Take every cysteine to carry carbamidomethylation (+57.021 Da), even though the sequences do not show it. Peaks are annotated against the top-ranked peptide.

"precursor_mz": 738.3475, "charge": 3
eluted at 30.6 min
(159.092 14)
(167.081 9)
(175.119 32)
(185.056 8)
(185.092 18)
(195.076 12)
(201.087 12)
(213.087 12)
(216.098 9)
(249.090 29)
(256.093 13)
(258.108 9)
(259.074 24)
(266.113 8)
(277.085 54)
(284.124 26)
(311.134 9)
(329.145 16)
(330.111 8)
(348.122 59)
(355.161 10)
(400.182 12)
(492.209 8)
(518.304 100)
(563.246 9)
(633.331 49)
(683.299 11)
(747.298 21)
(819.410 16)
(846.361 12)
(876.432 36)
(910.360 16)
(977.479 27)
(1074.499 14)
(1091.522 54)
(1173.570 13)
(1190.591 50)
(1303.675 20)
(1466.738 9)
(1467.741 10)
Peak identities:
  175.119 y1
  518.304 y5
  633.331 y6
  819.410 y7
  876.432 y8
  977.479 y9
  1091.522 y10
  1190.591 y11
  1303.675 y12
  1466.738 y13
  277.085 b2
  348.122 b3
  747.298 b8
  910.360 b9
  1074.499 y10-NH3
  1173.570 y11-NH3
  213.087 b2-CH4SO
  259.074 b2-H2O
  284.124 b3-CH4SO
  330.111 b3-H2O
  355.161 b4-CH4SO
  683.299 b8-CH4SO
  846.361 b9-CH4SO
  249.090 a2
  201.087 int(EA)
  216.098 int(NT)
  258.108 int(GAE)
  329.145 int(EAAG)
  159.092 imm(W)
  1467.741 y13 isotope
Best match: M[Oxidation]EAAGAEAYIVNTGWN[Deamidated]GTGKR
Assignment confidence: 99%
Mods: oxidation on M1 and deamidation on N16 | Theoretical neutral mass: 2212.0219 Da | Matched intensity: 88% | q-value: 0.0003 | Source protein: Phosphoenolpyruvate carboxykinase (ATP) (pckA, B6EGP7) | Organism: Aliivibrio salmonicida | Neutral mass: 2212.021 Da | Residues the ladder does not order: M1-E2, A4-A8, G17-K20

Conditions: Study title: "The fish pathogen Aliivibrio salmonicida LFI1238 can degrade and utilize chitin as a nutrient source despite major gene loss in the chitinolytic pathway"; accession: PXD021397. The sample is from Aliivibrio salmonicida LFI1238. Sample conditions: strain: LFI1238; medium: minimal medium with 1% beta-chitin as sole carbon source; time: mid-exponential phase. Cleavage enzyme: trypsin. Acquisition details: instrument Q Exactive, fragmentation HCD.